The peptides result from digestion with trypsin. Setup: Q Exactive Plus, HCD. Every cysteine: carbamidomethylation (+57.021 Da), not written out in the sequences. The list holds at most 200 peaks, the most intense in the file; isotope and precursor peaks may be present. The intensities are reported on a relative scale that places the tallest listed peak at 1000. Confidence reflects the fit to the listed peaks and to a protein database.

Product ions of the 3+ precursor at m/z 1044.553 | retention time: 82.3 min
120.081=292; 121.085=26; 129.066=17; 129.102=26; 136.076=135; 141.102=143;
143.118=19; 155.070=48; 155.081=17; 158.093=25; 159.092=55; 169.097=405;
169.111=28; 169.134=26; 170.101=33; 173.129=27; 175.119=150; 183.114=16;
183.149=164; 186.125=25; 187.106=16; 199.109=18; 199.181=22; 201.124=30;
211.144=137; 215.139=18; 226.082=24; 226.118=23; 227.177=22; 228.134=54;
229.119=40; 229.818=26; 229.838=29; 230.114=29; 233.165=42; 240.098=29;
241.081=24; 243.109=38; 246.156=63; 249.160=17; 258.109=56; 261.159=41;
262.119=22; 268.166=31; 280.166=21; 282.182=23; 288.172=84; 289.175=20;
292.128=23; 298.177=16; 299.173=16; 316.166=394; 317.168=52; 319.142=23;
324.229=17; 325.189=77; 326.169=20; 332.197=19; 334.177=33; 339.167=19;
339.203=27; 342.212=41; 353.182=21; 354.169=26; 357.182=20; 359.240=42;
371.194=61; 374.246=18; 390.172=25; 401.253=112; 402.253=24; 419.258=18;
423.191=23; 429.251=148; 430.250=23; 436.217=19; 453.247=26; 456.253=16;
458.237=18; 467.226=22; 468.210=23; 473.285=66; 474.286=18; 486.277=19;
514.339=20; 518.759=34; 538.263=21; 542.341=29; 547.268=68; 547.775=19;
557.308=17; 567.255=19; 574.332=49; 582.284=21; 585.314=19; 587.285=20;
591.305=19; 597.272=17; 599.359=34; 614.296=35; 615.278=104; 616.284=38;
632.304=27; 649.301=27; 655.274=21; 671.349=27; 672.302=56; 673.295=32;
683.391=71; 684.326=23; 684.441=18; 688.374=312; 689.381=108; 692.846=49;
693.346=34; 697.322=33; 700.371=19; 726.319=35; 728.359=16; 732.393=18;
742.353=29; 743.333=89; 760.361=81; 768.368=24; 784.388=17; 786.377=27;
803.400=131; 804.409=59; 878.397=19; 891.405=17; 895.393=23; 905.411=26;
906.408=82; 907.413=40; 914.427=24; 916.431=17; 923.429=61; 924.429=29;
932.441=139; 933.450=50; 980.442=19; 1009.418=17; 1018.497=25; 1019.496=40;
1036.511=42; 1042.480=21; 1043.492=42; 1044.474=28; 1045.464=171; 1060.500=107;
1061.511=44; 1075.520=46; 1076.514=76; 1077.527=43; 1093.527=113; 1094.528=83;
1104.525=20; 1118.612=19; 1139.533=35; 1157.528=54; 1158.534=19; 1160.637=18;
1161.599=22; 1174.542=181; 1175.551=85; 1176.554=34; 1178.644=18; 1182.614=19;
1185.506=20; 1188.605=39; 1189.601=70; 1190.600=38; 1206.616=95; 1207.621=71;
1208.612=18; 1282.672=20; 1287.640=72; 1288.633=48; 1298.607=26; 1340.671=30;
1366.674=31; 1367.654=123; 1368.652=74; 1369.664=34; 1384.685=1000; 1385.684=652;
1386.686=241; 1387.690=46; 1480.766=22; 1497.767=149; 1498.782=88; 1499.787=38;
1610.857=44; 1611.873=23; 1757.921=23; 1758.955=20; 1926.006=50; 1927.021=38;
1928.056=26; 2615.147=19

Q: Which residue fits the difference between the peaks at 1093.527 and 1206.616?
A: The match is leucine or isoleucine (L/I): gap 113.089, residue mass 113.084.

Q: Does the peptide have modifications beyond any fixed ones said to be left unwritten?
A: None to report.

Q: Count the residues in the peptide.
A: The peptide is 28 residues long.

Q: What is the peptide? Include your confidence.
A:
1. QELNFGAYLGLPAFLLPLNQEDNTNLAR 0.99

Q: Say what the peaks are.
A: 120.081 F immonium, 121.085 F immonium M+1, 129.066 internal GA, 136.076 Y immonium, 141.102 internal PA-CO, 158.093 y1-NH3, 169.097 internal PA, 170.101 internal PA M+1, 175.119 y1, 183.149 internal LP-CO, 199.181 internal LL-CO, 211.144 internal LP, 227.177 internal LL, 228.134 internal LN, 230.114 a2, 233.165 internal FL-CO, 240.098 b2-H2O, 241.081 b2-NH3, 243.109 internal NQ, 246.156 y2, 258.109 b2, 261.159 internal FL, 262.119 internal NF, 268.166 internal GLP, 282.182 internal LPA, 292.128 internal GAY, 299.173 internal NLA, 316.166 internal PAF, 317.168 internal PAF M+1, 319.142 internal NFG, 324.229 internal LLP, 325.189 internal PLN, 332.197 internal AFL, 334.177 internal YLG, 339.203 internal GLPA, 342.212 y3-NH3, 353.182 b3-H2O, 354.169 b3-NH3, 359.240 y3, 371.194 b3, 374.246 internal FLL, 429.251 internal LPAF, 430.250 internal LPAF M+1, 453.247 internal PLNQ, 456.253 y4-NH3, 467.226 b4-H2O, 468.210 b4-NH3, 473.285 y4, 474.286 y4 M+1, 557.308 y5-NH3, 574.332 y5, 614.296 b5-H2O, 615.278 b5-NH3, 616.284 b5-NH3 M+1, 632.304 b5, 671.349 y6-NH3, 672.302 b6-NH3, 684.326 y12-NH3^2, 688.374 y6, 689.381 y6 M+1, 692.846 y12^2, 693.346 y12^2 M+1, 742.353 b7-H2O, 743.333 b7-NH3, 760.361 b7, 786.377 y7-NH3, 803.400 y7, 804.409 y7 M+1, 905.411 b8-H2O, 906.408 b8-NH3, 907.413 b8-NH3 M+1, 914.427 y8-H2O, 923.429 b8, 924.429 b8 M+1, 932.441 y8, 933.450 y8 M+1, 1018.497 b9-H2O, 1036.511 b9, 1060.500 y9, 1061.511 y9 M+1, 1075.520 b10-H2O, 1076.514 b10-NH3, 1077.527 b10-NH3 M+1, 1093.527 b10, 1094.528 b10 M+1, 1157.528 y10-NH3, 1158.534 y10-NH3 M+1, 1174.542 y10, 1175.551 y10 M+1, 1176.554 y10 M+2, 1188.605 b11-H2O, 1189.601 b11-NH3, 1190.600 b11-NH3 M+1, 1206.616 b11, 1207.621 b11 M+1, 1287.640 y11, 1288.633 y11 M+1, 1366.674 y12-H2O, 1367.654 y12-NH3, 1368.652 y12-NH3 M+1, 1369.664 y12-NH3 M+2, 1384.685 y12, 1385.684 y12 M+1, 1386.686 y12 M+2, 1387.690 y12 M+3, 1497.767 y13, 1498.782 y13 M+1, 1499.787 y13 M+2, 1610.857 y14, 1611.873 y14 M+1, 1757.921 y15, 1926.006 y17, 1927.021 y17 M+1

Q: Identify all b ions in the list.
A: b2, b3, b5, b7, b8, b9, b10 and b11.